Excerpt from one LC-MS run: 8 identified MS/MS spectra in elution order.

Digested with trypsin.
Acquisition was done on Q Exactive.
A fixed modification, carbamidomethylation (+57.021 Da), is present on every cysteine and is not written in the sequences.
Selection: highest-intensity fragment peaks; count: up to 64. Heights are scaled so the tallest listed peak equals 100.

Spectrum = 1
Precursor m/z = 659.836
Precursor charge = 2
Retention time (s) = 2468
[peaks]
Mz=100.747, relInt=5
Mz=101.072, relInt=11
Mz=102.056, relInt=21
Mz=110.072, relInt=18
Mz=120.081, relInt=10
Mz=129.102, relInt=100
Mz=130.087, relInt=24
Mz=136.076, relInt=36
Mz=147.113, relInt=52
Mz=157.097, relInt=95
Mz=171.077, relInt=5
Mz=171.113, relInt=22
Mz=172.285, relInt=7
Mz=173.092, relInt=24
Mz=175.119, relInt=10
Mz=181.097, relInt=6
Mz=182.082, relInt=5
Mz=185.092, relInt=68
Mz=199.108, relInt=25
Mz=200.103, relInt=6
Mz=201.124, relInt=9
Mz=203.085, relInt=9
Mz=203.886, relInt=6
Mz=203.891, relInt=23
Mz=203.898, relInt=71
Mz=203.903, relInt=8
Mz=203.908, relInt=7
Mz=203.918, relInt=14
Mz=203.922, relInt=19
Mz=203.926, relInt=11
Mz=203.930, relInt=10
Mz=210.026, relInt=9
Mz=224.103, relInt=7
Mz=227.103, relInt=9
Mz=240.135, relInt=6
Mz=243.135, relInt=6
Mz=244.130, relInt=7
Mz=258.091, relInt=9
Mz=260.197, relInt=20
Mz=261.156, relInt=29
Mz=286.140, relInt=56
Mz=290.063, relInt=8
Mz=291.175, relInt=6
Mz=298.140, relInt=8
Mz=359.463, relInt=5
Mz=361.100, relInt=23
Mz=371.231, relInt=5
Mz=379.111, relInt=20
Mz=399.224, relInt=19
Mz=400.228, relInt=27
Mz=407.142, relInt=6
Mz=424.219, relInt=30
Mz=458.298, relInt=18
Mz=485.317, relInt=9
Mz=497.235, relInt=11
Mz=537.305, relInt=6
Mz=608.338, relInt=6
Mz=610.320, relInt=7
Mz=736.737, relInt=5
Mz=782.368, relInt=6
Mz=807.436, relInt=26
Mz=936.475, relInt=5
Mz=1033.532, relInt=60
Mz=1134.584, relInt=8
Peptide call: SPTPEAQAIYNK
Certainty: 99%
Neutral mass: 1317.657 Da
Marked peaks: [(101.072, "imm(Q)"), (102.056, "imm(E)"), (129.102, "y(1)-H2O"), (130.087, "y(1)-NH3"), (136.076, "imm(Y)"), (147.113, "y(1)"), (157.097, "a(2)"), (171.113, "int. PT-CO"), (181.097, "int. PT-H2O"), (185.092, "b(2)"), (199.108, "int. PT"), (200.103, "int. AQ"), (227.103, "int. PE"), (244.130, "y(2)-NH3"), (261.156, "y(2)"), (286.140, "b(3)"), (298.140, "int. PEA"), (424.219, "y(3)"), (497.235, "int. PEAQA"), (537.305, "y(4)"), (608.338, "y(5)"), (610.320, "int. PEAQAI"), (782.368, "b(8)"), (807.436, "y(7)"), (936.475, "y(8)"), (1033.532, "y(9)"), (1134.584, "y(10)")]

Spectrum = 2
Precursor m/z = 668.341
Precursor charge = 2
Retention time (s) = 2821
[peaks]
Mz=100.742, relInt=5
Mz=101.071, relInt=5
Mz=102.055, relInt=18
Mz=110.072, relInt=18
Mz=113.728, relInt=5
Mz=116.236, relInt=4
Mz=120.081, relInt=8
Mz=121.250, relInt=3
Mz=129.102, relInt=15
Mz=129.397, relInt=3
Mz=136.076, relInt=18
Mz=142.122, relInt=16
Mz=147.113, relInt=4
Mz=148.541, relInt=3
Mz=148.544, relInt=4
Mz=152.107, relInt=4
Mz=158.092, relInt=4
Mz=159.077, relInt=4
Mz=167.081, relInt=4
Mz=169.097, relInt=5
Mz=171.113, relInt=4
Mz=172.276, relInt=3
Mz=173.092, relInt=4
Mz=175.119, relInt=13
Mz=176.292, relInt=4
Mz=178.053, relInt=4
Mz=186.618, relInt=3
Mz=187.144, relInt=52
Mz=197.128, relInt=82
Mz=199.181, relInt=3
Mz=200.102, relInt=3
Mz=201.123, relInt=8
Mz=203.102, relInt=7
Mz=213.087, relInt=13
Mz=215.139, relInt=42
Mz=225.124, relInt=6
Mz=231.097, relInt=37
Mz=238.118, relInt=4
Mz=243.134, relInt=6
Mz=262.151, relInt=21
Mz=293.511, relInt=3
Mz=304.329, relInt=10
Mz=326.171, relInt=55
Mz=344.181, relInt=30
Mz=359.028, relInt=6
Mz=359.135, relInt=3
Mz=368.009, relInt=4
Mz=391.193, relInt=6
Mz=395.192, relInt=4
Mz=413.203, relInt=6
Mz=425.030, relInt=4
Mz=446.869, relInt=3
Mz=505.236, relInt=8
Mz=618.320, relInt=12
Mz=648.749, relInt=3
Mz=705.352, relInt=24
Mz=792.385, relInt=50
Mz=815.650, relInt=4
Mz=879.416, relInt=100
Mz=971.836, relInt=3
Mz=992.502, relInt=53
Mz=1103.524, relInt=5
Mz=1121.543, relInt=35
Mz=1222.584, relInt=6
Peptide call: ITELSSSLNESR
Certainty: 99%
Neutral mass: 1334.667 Da
Marked peaks: [(102.055, "imm(E)"), (158.092, "y(1)-NH3"), (175.119, "y(1)"), (187.144, "a(2)"), (197.128, "b(2)-H2O"), (201.123, "int. LS"), (203.102, "int. TE-CO"), (213.087, "int. TE-H2O"), (215.139, "b(2)"), (225.124, "int. EL-H2O"), (231.097, "int. TE"), (243.134, "int. EL"), (262.151, "y(2)"), (326.171, "b(3)-H2O"), (344.181, "b(3)"), (391.193, "y(3)"), (505.236, "y(4)"), (618.320, "y(5)"), (705.352, "y(6)"), (792.385, "y(7)"), (879.416, "y(8)"), (992.502, "y(9)"), (1103.524, "y(10)-H2O"), (1121.543, "y(10)"), (1222.584, "y(11)")]

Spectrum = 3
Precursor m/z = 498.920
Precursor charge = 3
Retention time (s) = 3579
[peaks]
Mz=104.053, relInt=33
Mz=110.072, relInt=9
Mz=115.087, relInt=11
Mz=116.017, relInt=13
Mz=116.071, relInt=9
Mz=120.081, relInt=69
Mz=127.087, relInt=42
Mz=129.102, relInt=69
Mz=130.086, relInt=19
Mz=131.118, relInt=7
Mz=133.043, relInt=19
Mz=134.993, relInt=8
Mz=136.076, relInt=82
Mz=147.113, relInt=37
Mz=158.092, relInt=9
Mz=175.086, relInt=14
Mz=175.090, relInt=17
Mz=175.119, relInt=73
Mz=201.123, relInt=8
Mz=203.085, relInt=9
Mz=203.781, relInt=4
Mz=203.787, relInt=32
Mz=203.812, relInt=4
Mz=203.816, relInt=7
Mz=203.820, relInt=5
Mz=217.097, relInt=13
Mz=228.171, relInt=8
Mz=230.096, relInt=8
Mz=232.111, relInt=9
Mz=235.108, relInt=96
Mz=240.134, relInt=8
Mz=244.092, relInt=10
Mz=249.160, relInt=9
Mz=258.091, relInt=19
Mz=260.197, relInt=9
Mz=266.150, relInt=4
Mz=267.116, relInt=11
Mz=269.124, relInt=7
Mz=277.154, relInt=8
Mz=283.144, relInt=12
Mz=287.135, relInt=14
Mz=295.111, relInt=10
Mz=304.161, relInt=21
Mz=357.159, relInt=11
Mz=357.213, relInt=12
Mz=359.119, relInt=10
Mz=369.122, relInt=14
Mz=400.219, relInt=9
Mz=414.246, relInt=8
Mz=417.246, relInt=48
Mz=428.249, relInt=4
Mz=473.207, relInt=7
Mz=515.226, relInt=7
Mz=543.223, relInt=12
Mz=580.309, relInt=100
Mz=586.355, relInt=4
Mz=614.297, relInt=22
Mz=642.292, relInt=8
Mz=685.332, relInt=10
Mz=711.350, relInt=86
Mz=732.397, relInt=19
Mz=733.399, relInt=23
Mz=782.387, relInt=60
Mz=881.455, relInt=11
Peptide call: VKEPCVAMYIER
Certainty: 99%
Neutral mass: 1493.738 Da
Marked peaks: [(104.053, "imm(M)"), (133.043, "imm(C(cam))"), (136.076, "imm(Y)"), (158.092, "y(1)-NH3"), (175.090, "int. AM-CO"), (175.119, "y(1)"), (203.085, "int. AM"), (228.171, "b(2)"), (230.096, "int. PC-CO"), (249.160, "int. YI-CO"), (258.091, "int. PC"), (267.116, "int. MY-CO"), (277.154, "int. YI"), (287.135, "y(2)-NH3"), (295.111, "int. MY"), (304.161, "y(2)"), (357.159, "int. PCV"), (357.213, "b(3)"), (400.219, "y(3)-NH3"), (417.246, "y(3)"), (515.226, "int. KEPC"), (580.309, "y(4)"), (614.297, "b(5)"), (711.350, "y(5)"), (782.387, "y(6)"), (881.455, "y(7)")]

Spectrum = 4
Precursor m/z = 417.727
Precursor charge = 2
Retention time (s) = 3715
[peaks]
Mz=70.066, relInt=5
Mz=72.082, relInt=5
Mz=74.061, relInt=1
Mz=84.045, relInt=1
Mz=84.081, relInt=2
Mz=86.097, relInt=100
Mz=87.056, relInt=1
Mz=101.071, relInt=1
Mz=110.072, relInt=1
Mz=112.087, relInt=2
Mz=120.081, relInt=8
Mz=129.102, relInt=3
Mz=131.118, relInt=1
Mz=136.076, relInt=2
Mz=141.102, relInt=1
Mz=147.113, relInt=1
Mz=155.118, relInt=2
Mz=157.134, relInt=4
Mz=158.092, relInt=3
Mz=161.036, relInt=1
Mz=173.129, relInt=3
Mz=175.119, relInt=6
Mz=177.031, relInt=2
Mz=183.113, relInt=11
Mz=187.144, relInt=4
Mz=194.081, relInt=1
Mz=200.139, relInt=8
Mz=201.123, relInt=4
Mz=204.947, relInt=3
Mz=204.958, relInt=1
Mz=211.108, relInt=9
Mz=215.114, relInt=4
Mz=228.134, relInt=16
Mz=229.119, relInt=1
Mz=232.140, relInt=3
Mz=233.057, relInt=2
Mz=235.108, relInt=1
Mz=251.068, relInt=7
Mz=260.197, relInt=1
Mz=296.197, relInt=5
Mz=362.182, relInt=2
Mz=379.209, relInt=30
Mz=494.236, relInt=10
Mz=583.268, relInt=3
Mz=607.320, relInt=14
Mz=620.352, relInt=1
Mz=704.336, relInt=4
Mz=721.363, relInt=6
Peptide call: LNLDFGR
Certainty: 99%
Neutral mass: 833.439 Da
Marked peaks: [(86.097, "imm(L/I)"), (87.056, "imm(N)"), (112.087, "imm(R-NH3)"), (120.081, "imm(F)"), (158.092, "y(1)-NH3"), (175.119, "y(1)"), (200.139, "a(2)"), (201.123, "int. LD-CO"), (211.108, "b(2)-NH3"), (215.114, "y(2)-NH3"), (228.134, "b(2)"), (229.119, "int. LD"), (232.140, "y(2)"), (362.182, "y(3)-NH3"), (379.209, "y(3)"), (494.236, "y(4)"), (607.320, "y(5)"), (704.336, "y(6)-NH3"), (721.363, "y(6)")]

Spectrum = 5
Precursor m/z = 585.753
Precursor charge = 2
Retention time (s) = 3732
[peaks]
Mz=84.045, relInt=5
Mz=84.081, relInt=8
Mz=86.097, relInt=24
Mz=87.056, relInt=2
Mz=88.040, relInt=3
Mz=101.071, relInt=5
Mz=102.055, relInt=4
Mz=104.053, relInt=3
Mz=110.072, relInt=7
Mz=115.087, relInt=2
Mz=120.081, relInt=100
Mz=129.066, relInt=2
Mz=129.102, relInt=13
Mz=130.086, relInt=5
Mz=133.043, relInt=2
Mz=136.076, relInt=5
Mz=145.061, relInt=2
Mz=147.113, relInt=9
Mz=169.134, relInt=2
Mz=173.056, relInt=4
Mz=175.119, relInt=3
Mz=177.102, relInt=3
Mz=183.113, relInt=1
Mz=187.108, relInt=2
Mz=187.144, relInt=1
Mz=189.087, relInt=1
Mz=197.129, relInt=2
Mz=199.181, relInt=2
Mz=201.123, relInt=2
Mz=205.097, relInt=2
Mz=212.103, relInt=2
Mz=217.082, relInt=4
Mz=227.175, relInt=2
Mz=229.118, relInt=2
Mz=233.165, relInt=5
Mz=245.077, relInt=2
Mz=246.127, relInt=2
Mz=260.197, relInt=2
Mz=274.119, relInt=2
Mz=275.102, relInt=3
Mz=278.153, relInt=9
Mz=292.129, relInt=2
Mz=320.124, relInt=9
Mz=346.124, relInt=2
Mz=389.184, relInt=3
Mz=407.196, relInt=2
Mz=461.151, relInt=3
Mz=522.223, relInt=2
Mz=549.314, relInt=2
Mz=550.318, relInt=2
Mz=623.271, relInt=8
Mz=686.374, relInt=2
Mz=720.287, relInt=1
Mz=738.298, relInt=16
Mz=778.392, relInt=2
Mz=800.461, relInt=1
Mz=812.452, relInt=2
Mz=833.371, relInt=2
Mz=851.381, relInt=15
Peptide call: DGFLDTDEMK
Certainty: 99%
Neutral mass: 1169.491 Da
Marked peaks: [(84.045, "imm(E-H2O)"), (84.081, "imm(K-NH3)"), (86.097, "imm(L/I)"), (88.040, "a(1)"), (102.055, "imm(E)"), (104.053, "imm(M)"), (120.081, "imm(F)"), (129.102, "y(1)-H2O"), (130.086, "y(1)-NH3"), (145.061, "a(2)"), (147.113, "y(1)"), (173.056, "b(2)"), (177.102, "int. GF-CO"), (189.087, "int. DT-CO"), (201.123, "int. LD-CO"), (205.097, "int. GF"), (217.082, "int. DT"), (229.118, "int. LD"), (245.077, "int. DE"), (278.153, "y(2)"), (292.129, "a(3)"), (320.124, "b(3)"), (346.124, "int. TDE"), (389.184, "y(3)-H2O"), (407.196, "y(3)"), (461.151, "int. DTDE"), (522.223, "y(4)"), (623.271, "y(5)"), (720.287, "y(6)-H2O"), (738.298, "y(6)"), (833.371, "y(7)-H2O"), (851.381, "y(7)")]

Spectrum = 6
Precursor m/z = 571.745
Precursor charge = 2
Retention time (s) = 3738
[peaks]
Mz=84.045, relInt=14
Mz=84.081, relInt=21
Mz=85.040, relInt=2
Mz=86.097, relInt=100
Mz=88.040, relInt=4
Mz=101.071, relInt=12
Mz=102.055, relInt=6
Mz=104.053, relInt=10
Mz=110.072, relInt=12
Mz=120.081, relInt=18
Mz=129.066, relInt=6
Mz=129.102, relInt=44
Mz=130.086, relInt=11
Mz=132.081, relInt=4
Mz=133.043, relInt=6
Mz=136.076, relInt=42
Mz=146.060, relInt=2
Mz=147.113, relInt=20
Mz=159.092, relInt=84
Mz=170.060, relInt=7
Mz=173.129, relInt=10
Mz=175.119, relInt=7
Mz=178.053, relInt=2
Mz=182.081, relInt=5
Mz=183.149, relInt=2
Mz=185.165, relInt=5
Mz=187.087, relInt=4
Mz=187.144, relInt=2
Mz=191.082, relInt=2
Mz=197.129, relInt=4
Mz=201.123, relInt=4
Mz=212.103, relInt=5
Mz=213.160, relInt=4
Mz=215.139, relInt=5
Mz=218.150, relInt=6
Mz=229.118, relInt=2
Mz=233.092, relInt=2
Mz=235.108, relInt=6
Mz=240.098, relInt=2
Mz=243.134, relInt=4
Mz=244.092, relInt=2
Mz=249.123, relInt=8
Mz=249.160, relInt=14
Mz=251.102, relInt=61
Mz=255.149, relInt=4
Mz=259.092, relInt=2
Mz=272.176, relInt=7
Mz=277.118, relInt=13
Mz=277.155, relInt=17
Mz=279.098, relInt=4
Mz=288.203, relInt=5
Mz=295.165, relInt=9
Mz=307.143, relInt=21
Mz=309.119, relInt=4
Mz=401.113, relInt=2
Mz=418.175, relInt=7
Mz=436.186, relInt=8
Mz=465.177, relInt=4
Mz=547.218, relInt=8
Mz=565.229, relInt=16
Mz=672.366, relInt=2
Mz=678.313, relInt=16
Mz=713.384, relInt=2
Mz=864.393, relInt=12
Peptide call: DYWLEECK
Certainty: 99%
Neutral mass: 1141.475 Da
Marked peaks: [(84.045, "imm(E-H2O)"), (84.081, "imm(K-NH3)"), (86.097, "imm(L/I)"), (88.040, "a(1)"), (102.055, "imm(E)"), (129.102, "y(1)-H2O"), (130.086, "y(1)-NH3"), (133.043, "imm(C(cam))"), (136.076, "imm(Y)"), (147.113, "y(1)"), (159.092, "imm(W)"), (215.139, "int. LE-CO"), (243.134, "int. LE"), (251.102, "a(2)"), (259.092, "int. EE"), (279.098, "b(2)"), (307.143, "y(2)"), (418.175, "y(3)-H2O"), (436.186, "y(3)"), (465.177, "b(3)"), (547.218, "y(4)-H2O"), (565.229, "y(4)"), (678.313, "y(5)"), (864.393, "y(6)")]

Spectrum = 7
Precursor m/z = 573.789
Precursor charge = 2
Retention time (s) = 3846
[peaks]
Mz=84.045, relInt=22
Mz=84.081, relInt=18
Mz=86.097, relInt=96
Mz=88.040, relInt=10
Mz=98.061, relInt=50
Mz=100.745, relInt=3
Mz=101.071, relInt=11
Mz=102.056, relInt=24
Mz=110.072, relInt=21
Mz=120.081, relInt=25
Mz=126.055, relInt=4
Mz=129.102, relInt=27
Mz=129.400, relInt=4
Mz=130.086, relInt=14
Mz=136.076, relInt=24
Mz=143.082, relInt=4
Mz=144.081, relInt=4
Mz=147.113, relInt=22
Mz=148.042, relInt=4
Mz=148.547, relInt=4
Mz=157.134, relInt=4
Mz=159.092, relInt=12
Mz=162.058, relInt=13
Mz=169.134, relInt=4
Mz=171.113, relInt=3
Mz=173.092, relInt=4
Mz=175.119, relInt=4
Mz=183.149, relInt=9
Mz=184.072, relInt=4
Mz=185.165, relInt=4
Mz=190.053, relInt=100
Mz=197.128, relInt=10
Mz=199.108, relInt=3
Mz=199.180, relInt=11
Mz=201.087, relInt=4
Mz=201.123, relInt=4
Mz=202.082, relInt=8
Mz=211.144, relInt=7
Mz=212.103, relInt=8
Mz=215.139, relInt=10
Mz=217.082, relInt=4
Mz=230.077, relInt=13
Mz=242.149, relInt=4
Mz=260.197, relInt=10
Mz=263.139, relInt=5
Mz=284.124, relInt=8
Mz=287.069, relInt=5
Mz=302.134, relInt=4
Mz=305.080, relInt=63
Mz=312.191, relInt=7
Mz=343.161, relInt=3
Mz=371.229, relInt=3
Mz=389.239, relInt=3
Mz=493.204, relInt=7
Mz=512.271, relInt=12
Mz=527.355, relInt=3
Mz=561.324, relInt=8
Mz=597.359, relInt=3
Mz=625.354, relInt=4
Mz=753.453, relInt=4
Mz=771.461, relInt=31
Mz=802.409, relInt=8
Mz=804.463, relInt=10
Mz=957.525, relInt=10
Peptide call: [+42.0106]-M[+15.9949]DAPLTAELK
Certainty: 99%
Neutral mass: 1145.563 Da
Marked peaks: [(84.045, "imm(E-H2O)"), (84.081, "imm(K-NH3)"), (86.097, "imm(L/I)"), (88.040, "imm(D)"), (102.056, "imm(E)"), (129.102, "y(1)-H2O"), (130.086, "y(1)-NH3"), (147.113, "y(1)"), (162.058, "a(1)"), (173.092, "int. TA"), (183.149, "int. PL-CO"), (190.053, "b(1)"), (197.128, "int. LT-H2O"), (201.087, "int. AE"), (211.144, "int. PL"), (215.139, "int. LT"), (260.197, "y(2)"), (284.124, "int. DAP"), (287.069, "b(2)-H2O"), (302.134, "int. TAE"), (305.080, "b(2)"), (312.191, "int. PLT"), (371.229, "y(3)-H2O"), (389.239, "y(3)"), (512.271, "int. PLTAE"), (561.324, "y(5)"), (625.354, "int. PLTAEL"), (753.453, "y(7)-H2O"), (771.461, "y(7)"), (957.525, "y(9)")]

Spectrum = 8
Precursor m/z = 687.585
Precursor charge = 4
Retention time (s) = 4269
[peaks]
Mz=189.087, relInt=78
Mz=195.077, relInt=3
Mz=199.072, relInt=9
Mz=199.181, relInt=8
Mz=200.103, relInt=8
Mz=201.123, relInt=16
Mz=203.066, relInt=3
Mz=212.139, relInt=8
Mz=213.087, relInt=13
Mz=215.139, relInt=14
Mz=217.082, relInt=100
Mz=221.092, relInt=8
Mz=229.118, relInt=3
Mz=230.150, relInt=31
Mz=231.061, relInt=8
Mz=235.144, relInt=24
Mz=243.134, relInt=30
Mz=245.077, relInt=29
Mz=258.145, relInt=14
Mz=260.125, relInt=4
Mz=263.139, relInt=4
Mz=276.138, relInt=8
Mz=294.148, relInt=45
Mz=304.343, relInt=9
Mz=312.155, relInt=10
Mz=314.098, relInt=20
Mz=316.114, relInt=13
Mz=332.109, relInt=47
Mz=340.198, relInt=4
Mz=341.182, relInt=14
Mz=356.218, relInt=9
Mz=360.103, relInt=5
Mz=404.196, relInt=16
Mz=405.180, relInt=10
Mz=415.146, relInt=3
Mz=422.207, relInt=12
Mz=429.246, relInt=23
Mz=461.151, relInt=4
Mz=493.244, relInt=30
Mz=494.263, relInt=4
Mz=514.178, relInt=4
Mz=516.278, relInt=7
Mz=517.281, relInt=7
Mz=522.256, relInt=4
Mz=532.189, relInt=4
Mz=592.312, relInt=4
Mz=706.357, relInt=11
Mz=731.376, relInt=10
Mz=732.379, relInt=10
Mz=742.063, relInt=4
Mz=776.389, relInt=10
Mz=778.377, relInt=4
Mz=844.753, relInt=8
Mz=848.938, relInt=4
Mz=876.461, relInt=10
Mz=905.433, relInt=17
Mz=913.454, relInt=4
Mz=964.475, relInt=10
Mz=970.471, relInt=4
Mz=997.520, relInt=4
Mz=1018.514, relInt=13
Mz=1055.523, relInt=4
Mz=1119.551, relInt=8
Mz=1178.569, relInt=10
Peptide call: TDDEAVEREEEAIRLDGLNVAQM[+15.9949]K
Certainty: 90%
Neutral mass: 2746.311 Da
Marked peaks: [(189.087, "a(2)"), (199.072, "b(2)-H2O"), (200.103, "int. AQ"), (201.123, "int. VE-CO"), (203.066, "int. DD-CO"), (217.082, "b(2)"), (229.118, "int. VE"), (230.150, "y(2)-CH4SO"), (231.061, "int. DD"), (245.077, "int. DE"), (276.138, "y(2)-H2O"), (294.148, "y(2)"), (314.098, "b(3)-H2O"), (316.114, "int. DEA"), (332.109, "b(3)"), (360.103, "int. DDE"), (404.196, "y(3)-H2O"), (405.180, "y(3)-NH3"), (422.207, "y(3)"), (429.246, "y(4)-CH4SO"), (461.151, "b(4)"), (493.244, "y(4)"), (514.178, "b(5)-H2O"), (532.189, "b(5)"), (592.312, "y(5)"), (706.357, "y(6)"), (876.461, "y(8)")]